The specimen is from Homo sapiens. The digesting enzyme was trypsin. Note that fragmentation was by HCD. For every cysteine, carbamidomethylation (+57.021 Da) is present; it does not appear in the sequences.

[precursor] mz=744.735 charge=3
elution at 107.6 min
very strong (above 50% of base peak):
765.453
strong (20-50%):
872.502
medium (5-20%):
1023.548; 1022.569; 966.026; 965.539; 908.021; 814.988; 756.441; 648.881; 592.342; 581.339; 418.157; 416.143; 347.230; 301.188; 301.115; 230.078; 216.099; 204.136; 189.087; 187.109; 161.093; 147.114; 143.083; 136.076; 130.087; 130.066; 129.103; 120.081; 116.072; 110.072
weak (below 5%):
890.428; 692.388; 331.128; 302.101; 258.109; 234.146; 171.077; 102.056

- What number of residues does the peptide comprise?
  Length: 21 residues.

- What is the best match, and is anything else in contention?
  STNDADVPQGVIRVQAPHLSK
Estimated probability: 99%

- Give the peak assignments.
  imm H 110.072; y1-H2O 129.103; y1-NH3 130.087; y1 147.114; a2 161.093; b2-H2O 171.077; b2 189.087; internal-TN 216.099; internal-ND 230.078; y2 234.146; internal-NDA 301.115; internal-DAD 302.101; internal-TND 331.128; y3 347.230; internal-NDAD 416.143; b4 418.157; y5 581.339; y14-H2O(2+) 756.441; y14(2+) 765.453; y15(2+) 814.988; y16(2+) 872.502; y17(2+) 908.021; y18(2+) 965.539; y19(2+) 1022.569

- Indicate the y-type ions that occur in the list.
  y1, y2, y3, y5, y14, y15, y16, y17, y18 and y19.